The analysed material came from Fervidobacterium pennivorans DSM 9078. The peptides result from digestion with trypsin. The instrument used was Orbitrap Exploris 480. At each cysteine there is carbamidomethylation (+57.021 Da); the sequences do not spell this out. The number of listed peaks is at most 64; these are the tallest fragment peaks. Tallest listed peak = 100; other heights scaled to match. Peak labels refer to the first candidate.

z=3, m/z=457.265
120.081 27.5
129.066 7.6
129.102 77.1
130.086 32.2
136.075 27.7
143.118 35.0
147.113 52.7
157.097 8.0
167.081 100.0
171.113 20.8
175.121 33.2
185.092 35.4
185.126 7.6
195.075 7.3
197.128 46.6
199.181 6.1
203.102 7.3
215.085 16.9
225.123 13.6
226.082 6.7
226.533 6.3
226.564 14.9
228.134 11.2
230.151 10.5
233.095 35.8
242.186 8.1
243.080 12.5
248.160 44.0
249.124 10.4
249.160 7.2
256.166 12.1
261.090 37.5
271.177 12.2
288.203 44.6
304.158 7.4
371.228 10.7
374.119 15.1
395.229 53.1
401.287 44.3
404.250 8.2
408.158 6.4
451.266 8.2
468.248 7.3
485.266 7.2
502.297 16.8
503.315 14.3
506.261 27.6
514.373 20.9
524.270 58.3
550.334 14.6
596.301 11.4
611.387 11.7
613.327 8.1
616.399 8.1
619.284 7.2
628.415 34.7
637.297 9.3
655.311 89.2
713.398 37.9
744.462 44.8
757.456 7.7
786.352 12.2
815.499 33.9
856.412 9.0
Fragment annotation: 175.121 is y1 +R, 288.203 is y2 +L, 401.287 is y3 +L, 514.373 is y4 +L, 628.415 is y5 +N, 757.456 is y6 +E, 242.186 is b2 +KL, 371.228 is b3 +E, 485.266 is b4 +N, 613.327 is b5 +Q, 856.412 is b7 +EN, 271.177 is y2-NH3, 611.387 is y5-NH3, 468.248 is b4-NH3, 596.301 is b5-NH3, 451.266 is p-H2O 3+
First choice: KLENQENLLLR
Assignment confidence: 99%
Alternatives: none in contention
Intensity explained: 19%
Bond coverage: 9 of 10
From protein: tRNA uridine 5-carboxymethylaminomethyl modification enzyme MnmG (mnmG, H9UET2)
Taxon: Fervidobacterium pennivorans
Stretches of unproven order: K1-L2
Likely interfering peptide: VAGAIVGSLK (2+), giving 147.113 is y1, 171.113 is b2, 228.134 is b3, 404.250 is y4, 503.315 is y5, 616.399 is y6, 744.462 is y8, 815.499 is y9